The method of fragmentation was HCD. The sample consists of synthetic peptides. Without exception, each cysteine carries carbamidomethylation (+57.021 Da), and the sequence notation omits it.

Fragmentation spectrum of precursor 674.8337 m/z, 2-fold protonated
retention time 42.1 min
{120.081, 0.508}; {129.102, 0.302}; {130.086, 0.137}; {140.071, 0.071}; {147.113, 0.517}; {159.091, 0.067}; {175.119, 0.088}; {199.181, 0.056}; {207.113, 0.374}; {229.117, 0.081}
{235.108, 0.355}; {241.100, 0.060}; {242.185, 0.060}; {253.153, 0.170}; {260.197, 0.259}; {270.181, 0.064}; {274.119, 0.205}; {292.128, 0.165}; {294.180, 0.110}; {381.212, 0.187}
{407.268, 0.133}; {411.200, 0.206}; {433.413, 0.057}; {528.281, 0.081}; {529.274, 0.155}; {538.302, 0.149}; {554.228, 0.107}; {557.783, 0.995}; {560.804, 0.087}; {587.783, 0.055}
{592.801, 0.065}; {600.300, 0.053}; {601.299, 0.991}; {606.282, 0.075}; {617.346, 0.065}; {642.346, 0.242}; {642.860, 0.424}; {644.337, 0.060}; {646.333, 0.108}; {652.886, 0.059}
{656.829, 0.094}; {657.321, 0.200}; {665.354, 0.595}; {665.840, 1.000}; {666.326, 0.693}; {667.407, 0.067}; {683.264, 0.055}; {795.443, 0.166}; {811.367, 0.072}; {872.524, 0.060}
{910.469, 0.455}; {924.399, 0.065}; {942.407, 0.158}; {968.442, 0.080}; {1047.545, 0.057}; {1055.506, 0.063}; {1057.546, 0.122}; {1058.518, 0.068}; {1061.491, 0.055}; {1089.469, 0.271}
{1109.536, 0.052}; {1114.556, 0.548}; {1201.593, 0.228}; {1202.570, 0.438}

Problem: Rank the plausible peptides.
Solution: FSGFDEKMFLK
Probability correct: 0.99

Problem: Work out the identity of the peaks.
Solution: 147.113: y1+, 260.197: y2+, 407.268: y3+, 538.302: y4+, 795.443: y6+, 910.469: y7+, 1057.546: y8+, 529.274: y8++, 1114.556: y9+, 557.783: y9++, 1201.593: y10+, 601.299: y10++, 235.108: b2+, 292.128: b3+, 554.228: b5+, 683.264: b6+, 811.367: b7+, 942.407: b8+, 1089.469: b9+, 1202.570: b10+, 129.102: y1-H2O+, 130.086: y1-NH3+, 242.185: y2-H2O+, 274.119: b3-H2O+, 924.399: b8-H2O+, 207.113: a2+, 665.840: precursor-H2O++, 666.326: precursor-NH3++, 120.081: imm F

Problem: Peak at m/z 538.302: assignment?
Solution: m/z 538.302 is identified as y4+, representing the last 4 residues (MFLK), charge 1+.

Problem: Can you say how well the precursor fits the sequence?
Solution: The error is -0.3 ppm, given a calculated m/z of 674.8339.